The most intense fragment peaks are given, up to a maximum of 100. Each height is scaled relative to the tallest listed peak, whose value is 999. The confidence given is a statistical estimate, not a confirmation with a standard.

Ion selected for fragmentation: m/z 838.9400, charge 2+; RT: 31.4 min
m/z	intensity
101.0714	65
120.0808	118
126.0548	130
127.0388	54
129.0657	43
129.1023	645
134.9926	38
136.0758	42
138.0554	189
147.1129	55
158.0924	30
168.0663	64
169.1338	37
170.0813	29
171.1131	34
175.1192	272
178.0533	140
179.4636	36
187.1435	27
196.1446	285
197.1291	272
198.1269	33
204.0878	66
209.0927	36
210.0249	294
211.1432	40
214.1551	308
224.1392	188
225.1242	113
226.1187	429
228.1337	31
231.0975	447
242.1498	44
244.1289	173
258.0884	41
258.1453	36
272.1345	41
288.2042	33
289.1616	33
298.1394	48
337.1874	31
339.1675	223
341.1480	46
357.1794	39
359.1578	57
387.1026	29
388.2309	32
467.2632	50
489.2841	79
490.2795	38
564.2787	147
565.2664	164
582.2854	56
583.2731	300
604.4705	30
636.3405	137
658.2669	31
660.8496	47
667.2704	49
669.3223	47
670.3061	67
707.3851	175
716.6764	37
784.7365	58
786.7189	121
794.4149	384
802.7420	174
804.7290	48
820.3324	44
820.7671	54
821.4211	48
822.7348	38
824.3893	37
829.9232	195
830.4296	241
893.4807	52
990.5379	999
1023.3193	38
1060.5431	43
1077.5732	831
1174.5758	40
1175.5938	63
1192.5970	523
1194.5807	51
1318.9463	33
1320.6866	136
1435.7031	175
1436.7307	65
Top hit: QLDKDSPVSAFTVNR (0.90)
Elemental formula: C72H117N21O25; Precursor error: +7.4 ppm; Matched intensity: 58%; Cleavages seen: 13 of 14; Protein's organism: Homo sapiens
Annotated peaks:
  990.54 y(9)
  1077.57 y(10)
  1192.60 y(11)
  794.41 y(7)
  214.16 a(2)
  583.27 b(5)-NH3
  175.12 y(1)
  197.13 int(PV)
  830.43 precursor-NH3 2+
  339.17 b(3)-H2O
  829.92 precursor-H2O 2+
  224.14 b(2)-H2O
  1435.70 y(13)
  707.39 y(6)
  244.13 int(DK)
  636.34 y(5)
  1320.69 y(12)
  120.08 imm(F)
  225.12 b(2)-NH3
  489.28 y(4)
  670.31 b(6)-NH3
  101.07 a(1)
  359.16 int(DKD)
  582.29 b(5)-H2O
  893.48 y(8)
  467.26 b(4)-H2O
  660.85 y(12) 2+
  669.32 b(6)-H2O
  242.15 b(2)
  1060.54 y(10)-NH3
  272.13 y(2)-NH3
  1174.58 y(11)-H2O
  357.18 b(3)
  169.13 int(PV-CO)
  258.15 int(VSA)
  289.16 y(2)
  388.23 y(3)
  158.09 y(1)-NH3

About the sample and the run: Sample source (organism): Homo sapiens. Sample details: material: ejaculated spermatozoa. Cleaved with trypsin. For these spectra the fragmentation method was HCD.